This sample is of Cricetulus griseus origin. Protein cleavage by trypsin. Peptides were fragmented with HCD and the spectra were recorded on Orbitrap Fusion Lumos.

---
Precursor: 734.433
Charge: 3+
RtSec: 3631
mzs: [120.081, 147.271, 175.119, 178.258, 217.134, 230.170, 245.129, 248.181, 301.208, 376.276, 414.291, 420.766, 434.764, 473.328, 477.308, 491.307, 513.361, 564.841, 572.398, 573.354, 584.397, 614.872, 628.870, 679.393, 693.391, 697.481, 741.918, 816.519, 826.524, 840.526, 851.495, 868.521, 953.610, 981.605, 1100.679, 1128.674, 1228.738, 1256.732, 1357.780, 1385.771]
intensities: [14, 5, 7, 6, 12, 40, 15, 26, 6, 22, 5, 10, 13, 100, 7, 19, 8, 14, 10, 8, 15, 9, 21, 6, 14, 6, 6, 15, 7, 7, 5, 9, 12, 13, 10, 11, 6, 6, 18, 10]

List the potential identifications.
[+229.1629]-ARPNTVIFQEPFVPK[+229.1629], very high, 99%

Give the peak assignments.
120.081: immonium F
217.134: PF-28 internal
230.170: cleaved tag
245.129: PF internal
301.208: b1
376.276: y1
434.764: b6(2+)
473.328: y2
491.307: b7(2+)
564.841: b8(2+)
572.398: y3
628.870: b9(2+)
693.391: b10(2+)
741.918: b11(2+)
816.519: y5
840.526: a6
851.495: b6-17
868.521: b6
953.610: a7
981.605: b7
1100.679: a8
1128.674: b8
1228.738: a9
1256.732: b9
1357.780: a10
1385.771: b10

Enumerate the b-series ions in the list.
b1, b6, b7, b8, b9, b10 and b11.

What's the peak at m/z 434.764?
m/z 434.764 represents b6(2+), namely the first 6 residues (ARPNTV), charge 2+.

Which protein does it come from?
Targeting protein for Xklp2 isoform X1 (Tpx2, A0A9J7G6C5), residues 629 to 643.